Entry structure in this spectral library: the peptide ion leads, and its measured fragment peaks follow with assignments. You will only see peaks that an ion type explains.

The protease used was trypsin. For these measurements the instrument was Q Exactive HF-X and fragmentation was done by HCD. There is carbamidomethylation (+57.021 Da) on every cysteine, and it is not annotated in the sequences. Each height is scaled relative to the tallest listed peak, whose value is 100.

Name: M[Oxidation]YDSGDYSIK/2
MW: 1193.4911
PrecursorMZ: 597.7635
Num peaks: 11
129.104 60 y1-H2O
130.088 22 y1-NH3
136.077 37 Imm-Y
147.115 54 y1
283.115 100 a2
311.109 24 b2
565.761 65 prec-CH4SO^2+
682.351 22 y6
769.384 52 y7
884.411 82 y8
1047.479 24 y9
Reliability: confident, 99%